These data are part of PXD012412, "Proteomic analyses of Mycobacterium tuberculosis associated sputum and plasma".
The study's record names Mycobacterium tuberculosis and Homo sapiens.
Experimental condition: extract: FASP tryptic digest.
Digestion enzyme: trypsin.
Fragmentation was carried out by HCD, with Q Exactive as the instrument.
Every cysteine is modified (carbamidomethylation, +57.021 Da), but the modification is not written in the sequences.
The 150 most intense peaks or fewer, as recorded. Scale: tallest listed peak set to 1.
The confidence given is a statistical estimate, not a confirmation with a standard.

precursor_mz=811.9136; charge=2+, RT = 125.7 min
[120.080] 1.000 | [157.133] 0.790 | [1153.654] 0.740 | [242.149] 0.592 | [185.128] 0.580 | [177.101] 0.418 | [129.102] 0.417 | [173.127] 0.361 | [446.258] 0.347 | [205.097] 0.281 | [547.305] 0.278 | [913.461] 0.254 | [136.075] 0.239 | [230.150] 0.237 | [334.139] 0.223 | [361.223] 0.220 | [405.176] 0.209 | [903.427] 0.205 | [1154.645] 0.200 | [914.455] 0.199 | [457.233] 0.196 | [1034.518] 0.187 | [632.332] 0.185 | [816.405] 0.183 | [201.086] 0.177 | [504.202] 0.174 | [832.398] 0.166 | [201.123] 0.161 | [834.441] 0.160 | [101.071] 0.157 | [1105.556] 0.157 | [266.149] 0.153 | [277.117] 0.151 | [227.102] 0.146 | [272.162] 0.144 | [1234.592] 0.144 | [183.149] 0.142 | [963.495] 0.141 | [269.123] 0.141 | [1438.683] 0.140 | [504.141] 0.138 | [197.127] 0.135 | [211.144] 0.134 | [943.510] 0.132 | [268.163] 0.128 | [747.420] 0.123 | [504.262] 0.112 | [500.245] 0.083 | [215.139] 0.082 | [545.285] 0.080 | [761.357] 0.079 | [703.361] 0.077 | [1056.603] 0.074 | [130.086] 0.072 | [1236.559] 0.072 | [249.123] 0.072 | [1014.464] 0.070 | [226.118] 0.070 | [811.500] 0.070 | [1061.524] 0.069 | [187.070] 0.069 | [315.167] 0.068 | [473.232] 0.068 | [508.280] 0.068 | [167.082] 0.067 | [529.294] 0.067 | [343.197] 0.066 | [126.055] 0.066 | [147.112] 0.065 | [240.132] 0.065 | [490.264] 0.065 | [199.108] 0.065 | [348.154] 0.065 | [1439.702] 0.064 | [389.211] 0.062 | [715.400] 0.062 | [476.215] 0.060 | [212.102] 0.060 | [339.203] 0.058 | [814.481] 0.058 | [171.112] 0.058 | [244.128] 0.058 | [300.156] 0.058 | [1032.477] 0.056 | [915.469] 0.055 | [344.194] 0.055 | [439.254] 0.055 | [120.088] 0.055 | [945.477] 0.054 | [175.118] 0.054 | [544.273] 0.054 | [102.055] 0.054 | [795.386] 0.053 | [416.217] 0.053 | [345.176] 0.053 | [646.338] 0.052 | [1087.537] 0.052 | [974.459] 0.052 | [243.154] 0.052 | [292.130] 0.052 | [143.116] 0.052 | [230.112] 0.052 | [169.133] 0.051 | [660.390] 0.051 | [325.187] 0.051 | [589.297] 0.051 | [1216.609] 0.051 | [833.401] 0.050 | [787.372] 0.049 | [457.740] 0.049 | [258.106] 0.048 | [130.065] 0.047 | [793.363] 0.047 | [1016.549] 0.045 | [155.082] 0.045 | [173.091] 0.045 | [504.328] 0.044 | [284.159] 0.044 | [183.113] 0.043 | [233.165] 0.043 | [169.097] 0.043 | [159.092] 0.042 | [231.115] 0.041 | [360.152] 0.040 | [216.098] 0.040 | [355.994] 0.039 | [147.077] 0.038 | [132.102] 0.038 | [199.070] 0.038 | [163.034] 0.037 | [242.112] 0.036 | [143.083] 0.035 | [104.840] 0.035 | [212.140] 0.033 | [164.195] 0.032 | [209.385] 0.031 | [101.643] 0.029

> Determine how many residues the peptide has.
The peptide has 16 residues.

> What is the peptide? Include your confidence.
ALGFEAAESSLTKDAL (0.99)

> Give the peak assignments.
120.080 = Imm-F; 157.133 = a2+; 242.149 = b3+; 185.128 = b2+; 446.258 = y4+; 547.305 = y5+; 334.139 = internal GFE; 361.223 = a4+; 405.176 = internal GFEA; 1034.518 = y10+; 834.441 = y8+; 1105.556 = y11+; 1234.592 = y12+; 963.495 = y9+; 1438.683 = y14+; 747.420 = y7+; 500.245 = b5-H2O+; 315.167 = internal KDA; 529.294 = y5-H2O+; 348.154 = internal FEA; 389.211 = b4+; 300.156 = y3-H2O+; 945.477 = y9-H2O+; 544.273 = y11-H2O++; 102.055 = Imm-E; 345.176 = internal TKD; 1087.537 = y11-H2O+; 243.154 = b3+ M+1; 660.390 = y6+; 589.297 = b6+; 1216.609 = y12-H2O+; 132.102 = y1+

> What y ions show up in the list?
y1, y4, y5, y6, y7, y8, y9, y10, y11, y12 and y14.

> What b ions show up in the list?
b2, b3, b4 and b6.

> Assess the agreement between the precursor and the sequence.
The m/z calculates to 811.9172, so the error is -4.5 ppm.